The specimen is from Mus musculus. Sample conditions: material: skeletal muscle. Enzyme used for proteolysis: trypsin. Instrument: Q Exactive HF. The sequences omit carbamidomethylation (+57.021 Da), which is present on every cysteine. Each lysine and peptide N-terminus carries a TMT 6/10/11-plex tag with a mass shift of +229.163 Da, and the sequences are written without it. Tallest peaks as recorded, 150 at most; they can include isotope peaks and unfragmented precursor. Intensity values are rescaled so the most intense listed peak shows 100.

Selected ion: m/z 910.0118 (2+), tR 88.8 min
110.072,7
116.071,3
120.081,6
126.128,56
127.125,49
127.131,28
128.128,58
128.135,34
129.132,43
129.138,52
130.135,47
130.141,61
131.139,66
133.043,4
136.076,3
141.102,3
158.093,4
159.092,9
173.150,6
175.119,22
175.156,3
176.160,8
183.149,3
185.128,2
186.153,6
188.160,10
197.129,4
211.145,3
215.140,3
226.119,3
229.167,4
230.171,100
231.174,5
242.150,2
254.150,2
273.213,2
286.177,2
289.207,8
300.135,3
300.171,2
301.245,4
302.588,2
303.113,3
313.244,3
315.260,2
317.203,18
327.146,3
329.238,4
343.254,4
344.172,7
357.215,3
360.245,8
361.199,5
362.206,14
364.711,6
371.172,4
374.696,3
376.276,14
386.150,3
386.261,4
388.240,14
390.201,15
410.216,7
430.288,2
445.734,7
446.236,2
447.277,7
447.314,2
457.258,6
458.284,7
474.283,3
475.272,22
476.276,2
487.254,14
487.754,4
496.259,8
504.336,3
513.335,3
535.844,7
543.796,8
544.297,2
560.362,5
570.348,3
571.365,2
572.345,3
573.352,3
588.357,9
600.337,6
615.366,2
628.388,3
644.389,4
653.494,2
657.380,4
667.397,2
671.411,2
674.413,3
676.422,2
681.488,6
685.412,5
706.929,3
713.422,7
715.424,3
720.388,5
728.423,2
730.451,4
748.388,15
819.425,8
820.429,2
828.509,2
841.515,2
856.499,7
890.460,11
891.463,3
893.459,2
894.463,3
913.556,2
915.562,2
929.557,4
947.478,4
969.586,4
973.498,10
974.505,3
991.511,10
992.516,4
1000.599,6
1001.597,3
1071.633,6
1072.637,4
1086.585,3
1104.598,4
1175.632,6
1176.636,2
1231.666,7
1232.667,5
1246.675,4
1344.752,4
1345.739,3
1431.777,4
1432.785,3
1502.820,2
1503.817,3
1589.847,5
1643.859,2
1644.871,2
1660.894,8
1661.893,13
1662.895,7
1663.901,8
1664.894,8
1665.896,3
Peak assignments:
ion	m/z
y(1) +R	175.119
y(2) +W	361.199
y(3) +L	474.283
y(5) +AV	644.389
y(6) +A	715.424
y(7) +L	828.509
y(8) +T	929.557
y(9) +A	1000.599
y(10) +A	1071.633
y(11) +C	1231.666
y(12) +L	1344.752
y(13) +S	1431.777
y(14) +A	1502.820
b(1) +S	317.203
b(2) +A	388.240
b(3) +S	475.272
b(4) +L	588.357
b(5) +C	748.388
b(6) +A	819.425
b(7) +A	890.460
b(8) +T	991.511
b(9) +L	1104.598
b(10) +A	1175.632
b(11) +A	1246.675
b(12) +V	1345.739
y(1)-NH3	158.093
y(2)-NH3	344.172
b(3)-H2O	457.258
b(4)-H2O	570.348
b(8)-H2O	973.498
b(9)-H2O	1086.585
a(1)	289.207
a(2)	360.245
a(3)	447.277
a(4)	560.362
a(5)	720.388
internal AAV	242.150
internal ATL	286.177
internal CAA	303.113
internal AATL	357.215
imm C(cam)	133.043
imm W	159.092
cleaved tag	230.171
reporter ion	126.128
reporter ion	127.125
reporter ion	127.131
reporter ion	128.128
reporter ion	128.135
reporter ion	129.132
reporter ion	129.138
reporter ion	130.135
reporter ion	130.141
reporter ion	131.139
cleaved tag isotope	231.174
b(3) isotope	476.276
b(6) isotope	820.429
b(7) isotope	891.463
b(8)-H2O isotope	974.505
b(8) isotope	992.516
y(9) isotope	1001.597
y(10) isotope	1072.637
b(10) isotope	1176.636
y(11) isotope	1232.667
y(13) isotope	1432.785
y(14) isotope	1503.817
Proposed peptide: SASLCAATLAAVLWR [99%]
PTMs: only the fixed ones
Formula: C78[13C]4H136N21[15N]O22S
Precursor error: +3.6 ppm
Matched intensity: 70%
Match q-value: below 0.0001
Protein: Hexokinase-2 (Hk2, O08528)
Organism: Mus musculus
Neutral mass: 1818.009 Da
Residues whose order the peaks leave open: none
Probably co-isolated: VELGIDLLAYGAK, charge 2, m/z 910.55; its peaks: y(1) 376.276, y(2) 447.314, b(2) 458.284, y(3) 504.336, b(3) 571.365, b(4) 628.388, y(4) 667.397, b(6) 856.499, b(7) 969.586